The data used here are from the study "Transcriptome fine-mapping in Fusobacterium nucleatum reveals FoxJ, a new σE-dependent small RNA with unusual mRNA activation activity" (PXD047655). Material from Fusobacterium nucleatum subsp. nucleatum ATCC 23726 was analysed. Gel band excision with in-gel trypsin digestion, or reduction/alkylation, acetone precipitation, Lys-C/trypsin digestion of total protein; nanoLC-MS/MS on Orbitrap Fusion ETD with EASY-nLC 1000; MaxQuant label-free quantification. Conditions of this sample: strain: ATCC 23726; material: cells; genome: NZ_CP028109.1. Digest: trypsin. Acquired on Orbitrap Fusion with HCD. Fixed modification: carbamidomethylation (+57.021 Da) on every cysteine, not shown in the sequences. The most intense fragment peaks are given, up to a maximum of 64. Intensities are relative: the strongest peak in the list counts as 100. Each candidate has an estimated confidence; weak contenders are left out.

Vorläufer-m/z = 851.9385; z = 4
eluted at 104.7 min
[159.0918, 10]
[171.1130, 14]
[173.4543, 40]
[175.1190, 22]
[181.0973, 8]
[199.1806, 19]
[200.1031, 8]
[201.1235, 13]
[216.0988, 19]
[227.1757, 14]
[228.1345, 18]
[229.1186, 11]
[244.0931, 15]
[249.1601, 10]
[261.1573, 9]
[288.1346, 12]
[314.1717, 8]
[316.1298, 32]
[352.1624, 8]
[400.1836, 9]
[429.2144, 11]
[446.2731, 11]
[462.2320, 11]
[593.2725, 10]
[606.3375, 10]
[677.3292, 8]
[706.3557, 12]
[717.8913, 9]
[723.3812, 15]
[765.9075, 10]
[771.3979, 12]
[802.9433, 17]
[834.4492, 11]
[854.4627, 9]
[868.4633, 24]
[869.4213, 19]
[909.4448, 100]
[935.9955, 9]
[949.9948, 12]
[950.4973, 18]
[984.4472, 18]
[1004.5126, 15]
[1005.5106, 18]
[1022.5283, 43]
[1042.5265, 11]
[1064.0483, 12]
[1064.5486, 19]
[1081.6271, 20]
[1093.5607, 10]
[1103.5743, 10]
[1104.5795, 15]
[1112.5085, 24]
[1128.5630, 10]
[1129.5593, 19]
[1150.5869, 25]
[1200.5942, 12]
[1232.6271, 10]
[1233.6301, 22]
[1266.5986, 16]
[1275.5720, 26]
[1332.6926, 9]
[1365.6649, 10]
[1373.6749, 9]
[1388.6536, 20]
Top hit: AINHGLIDLSGK(+14.02)NSIGMYLDQGAIGENYGTIR (less likely)
Neutral mass: 3403.725 Da
Ions assigned: 909.44 [y8] | 1022.53 [y9] | 1150.59 [y11] | 868.46 [b17++] | 175.12 [y1] | 1064.55 [b20++ iso1] | 1005.51 [y9-NH3] | 950.50 [b18++ iso1] | 802.94 [b16++] | 723.38 [y6] | 1004.51 [y9-H2O] | 706.36 [y6-NH3] | 1064.05 [b20++] | 949.99 [b18++] | 771.40 [b22+++] | 834.45 [b8] | 446.27 [y4] | 606.34 [b6] | 1093.56 [y10] | 717.89 [b14++]